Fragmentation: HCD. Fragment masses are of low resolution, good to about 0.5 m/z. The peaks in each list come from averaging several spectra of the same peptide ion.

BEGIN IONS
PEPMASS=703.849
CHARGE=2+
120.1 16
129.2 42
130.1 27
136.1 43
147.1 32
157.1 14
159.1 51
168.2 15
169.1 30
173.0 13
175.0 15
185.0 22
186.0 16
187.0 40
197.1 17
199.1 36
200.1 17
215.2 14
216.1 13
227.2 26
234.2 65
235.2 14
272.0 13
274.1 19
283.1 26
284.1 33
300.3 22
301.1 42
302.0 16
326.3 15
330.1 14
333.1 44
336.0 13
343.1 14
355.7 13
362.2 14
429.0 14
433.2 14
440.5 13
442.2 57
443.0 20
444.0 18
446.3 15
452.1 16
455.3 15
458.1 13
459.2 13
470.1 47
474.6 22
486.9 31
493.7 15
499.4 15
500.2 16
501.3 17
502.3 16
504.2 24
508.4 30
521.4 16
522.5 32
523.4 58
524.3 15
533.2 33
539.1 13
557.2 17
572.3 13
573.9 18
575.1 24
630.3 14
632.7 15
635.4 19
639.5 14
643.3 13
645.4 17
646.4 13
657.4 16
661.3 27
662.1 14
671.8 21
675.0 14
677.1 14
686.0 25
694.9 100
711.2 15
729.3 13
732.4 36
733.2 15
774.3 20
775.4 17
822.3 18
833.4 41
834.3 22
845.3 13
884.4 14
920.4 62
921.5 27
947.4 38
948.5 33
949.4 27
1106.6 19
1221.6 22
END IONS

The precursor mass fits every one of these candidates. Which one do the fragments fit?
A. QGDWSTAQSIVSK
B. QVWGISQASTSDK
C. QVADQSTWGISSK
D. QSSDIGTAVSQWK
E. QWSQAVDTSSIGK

Answer: A, QGDWSTAQSIVSK. How many b and y ions does each candidate match? 17 for A, 3 for B, 5 for C, 4 for D and 2 for E.

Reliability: 99%
What each peak is:
147.1	y(1)
159.1	imm. W
186.0	b(2)
234.2	y(2)
283.1	b(3)-H2O
284.1	b(3)-NH3
301.1	b(3)
333.1	y(3)
446.3	y(4)
470.1	b(4)-NH3
533.2	y(5)
557.2	b(5)-NH3
643.3	y(6)-H2O
661.3	y(6)
662.1	y(6) isotope
694.9	precursor-H2O²⁺
732.4	y(7)
733.2	y(7) isotope
833.4	y(8)
834.3	y(8) isotope
920.4	y(9)
921.5	y(9) isotope
1106.6	y(10)
1221.6	y(11)